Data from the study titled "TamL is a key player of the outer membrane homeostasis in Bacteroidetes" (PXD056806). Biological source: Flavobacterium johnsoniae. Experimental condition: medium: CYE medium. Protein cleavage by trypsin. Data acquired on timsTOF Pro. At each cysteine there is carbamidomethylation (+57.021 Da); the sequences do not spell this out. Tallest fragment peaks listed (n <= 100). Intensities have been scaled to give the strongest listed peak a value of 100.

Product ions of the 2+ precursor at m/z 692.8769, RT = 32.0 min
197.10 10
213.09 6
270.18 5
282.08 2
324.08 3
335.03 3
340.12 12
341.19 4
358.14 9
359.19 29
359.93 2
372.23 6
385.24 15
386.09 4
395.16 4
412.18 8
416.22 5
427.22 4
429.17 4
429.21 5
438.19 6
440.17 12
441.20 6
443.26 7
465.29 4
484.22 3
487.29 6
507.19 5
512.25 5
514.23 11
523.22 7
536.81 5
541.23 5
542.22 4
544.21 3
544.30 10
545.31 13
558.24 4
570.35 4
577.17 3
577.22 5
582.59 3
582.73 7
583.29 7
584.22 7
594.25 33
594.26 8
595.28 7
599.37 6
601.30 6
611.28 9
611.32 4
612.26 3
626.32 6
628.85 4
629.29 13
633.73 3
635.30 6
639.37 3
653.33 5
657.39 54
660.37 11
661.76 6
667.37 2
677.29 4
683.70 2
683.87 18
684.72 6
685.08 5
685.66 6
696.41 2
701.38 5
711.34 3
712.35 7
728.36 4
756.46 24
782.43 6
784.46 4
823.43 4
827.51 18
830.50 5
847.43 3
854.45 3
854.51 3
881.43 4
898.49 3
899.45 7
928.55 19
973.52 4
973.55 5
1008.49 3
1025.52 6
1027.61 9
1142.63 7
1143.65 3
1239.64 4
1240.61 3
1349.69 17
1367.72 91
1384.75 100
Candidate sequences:
  QNDVTAVLGKPDK, 99%
Modifications: none
Chemical formula: C59H101N17O21
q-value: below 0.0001
Residues the ladder does not order: P11-K13
Peak labels: y3 = 359.19, y4 = 487.29, y5 = 544.30, y6 = 657.39, y7 = 756.46, y8 = 827.51, y9 = 928.55, y10 = 1027.61, y11 = 1142.63, y12 2+ = 628.85, b3 = 358.14, b5 = 558.24, b6 = 629.29, b7 = 728.36, y6-H2O = 639.37, y12-NH3 = 1239.64, b3-H2O = 340.12, b4-NH3 = 440.17, b5-NH3 = 541.23, b6-H2O = 611.28, b6-NH3 = 612.26, b7-NH3 = 711.34, b8-H2O = 823.43, b9-NH3 = 881.43, b12-NH3 2+ = 611.32, a6 = 601.30, prec-H2O 2+ = 683.87, prec = 1384.75, internal VLG = 270.18